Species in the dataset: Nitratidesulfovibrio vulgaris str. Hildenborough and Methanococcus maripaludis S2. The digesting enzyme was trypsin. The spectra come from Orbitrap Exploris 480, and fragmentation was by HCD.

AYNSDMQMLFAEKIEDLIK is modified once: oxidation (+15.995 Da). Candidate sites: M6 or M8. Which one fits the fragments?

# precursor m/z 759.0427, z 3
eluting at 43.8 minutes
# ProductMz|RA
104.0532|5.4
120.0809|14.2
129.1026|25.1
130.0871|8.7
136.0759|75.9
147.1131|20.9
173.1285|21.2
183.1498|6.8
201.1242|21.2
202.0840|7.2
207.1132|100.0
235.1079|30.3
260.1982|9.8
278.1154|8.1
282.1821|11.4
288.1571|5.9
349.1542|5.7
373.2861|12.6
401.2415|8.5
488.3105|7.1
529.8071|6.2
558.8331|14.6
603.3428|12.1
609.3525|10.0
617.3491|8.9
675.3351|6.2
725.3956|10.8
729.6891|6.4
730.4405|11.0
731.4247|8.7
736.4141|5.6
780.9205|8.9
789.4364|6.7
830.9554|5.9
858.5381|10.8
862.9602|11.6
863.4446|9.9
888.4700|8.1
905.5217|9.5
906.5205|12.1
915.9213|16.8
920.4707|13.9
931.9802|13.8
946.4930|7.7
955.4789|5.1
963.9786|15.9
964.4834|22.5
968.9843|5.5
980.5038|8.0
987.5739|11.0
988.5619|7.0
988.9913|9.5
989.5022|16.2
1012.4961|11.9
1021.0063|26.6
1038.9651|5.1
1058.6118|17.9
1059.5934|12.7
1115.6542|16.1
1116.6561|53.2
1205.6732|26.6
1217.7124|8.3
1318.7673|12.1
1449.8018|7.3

The peptide is AYNSDM[Oxidation]QMLFAEKIEDLIK; the site is M6. Supporting ion data: y12^2 at 725.3956, y13^2 at 789.4364 and y12 at 1449.8018. Fit: M6, not M8.

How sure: 0.98
Peak annotations:
104.0532	immonium M
120.0809	immonium F
129.1026	y1-H2O
130.0871	y1-NH3
136.0759	immonium Y
147.1131	y1
202.0840	internal NS
207.1132	a2
235.1079	b2
260.1982	y2
278.1154	internal YN
349.1542	b3
373.2861	y3
488.3105	y4
529.8071	y9^2
603.3428	y10^2
617.3491	y5
725.3956	y12^2
730.4405	y6
780.9205	y13-NH3^2
789.4364	y13^2
830.9554	y14-CH4SO^2
858.5381	y7
862.9602	y14^2
888.4700	y15-CH4SO^2
920.4707	y15^2
931.9802	y16-CH4SO^2
955.4789	y16-NH3^2
963.9786	y16^2
964.4834	y16^2 13C
987.5739	y8
1012.4961	y17-NH3^2
1021.0063	y17^2
1058.6118	y9
1205.6732	y10
1318.7673	y11
1449.8018	y12